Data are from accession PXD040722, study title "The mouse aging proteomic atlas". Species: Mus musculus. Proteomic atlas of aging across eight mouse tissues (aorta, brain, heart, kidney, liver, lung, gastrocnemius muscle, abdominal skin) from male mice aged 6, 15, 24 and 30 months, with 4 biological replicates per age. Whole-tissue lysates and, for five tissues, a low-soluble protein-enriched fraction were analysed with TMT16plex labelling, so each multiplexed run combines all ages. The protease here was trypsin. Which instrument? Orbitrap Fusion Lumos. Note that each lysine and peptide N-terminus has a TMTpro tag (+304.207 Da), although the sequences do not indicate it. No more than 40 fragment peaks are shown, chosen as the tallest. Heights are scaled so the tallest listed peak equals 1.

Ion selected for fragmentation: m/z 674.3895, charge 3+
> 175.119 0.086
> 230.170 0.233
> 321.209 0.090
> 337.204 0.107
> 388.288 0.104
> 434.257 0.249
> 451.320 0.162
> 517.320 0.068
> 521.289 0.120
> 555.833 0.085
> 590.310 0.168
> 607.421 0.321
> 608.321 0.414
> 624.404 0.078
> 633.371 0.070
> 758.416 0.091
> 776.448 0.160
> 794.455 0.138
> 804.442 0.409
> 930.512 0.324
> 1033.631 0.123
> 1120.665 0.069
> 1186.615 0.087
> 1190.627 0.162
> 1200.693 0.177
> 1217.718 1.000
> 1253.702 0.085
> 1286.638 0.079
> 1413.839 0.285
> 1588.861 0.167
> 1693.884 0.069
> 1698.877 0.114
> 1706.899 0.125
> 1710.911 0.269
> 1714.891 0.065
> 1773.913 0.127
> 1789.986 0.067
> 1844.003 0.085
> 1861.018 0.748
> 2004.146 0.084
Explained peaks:
451.320: y1
607.421: y2
1033.631: y6
517.320: y6++
1120.665: y7
1217.718: y8
1413.839: y10
794.455: y12++
434.257: b1
521.289: b2
608.321: b3
804.442: b5
1200.693: y8-NH3
590.310: b3-H2O
776.448: a5
Suggested sequence: ESSPVPSPTLDRK
Match confidence: 99%
Modifications: only the fixed ones
Formula: C76[13C]14H151N19[15N]4O28
Theoretical neutral mass: 2020.1450 Da
Error: +0.8 ppm
Intensity explained: 52%
Bonds covered: 8 of 12
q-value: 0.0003
Protein: Spectrin beta chain, non-erythrocytic 1 (Sptbn1, Q62261)
Protein positions: 2162-2174
Order not fixed by the main ion series: P4-V5, P8-D11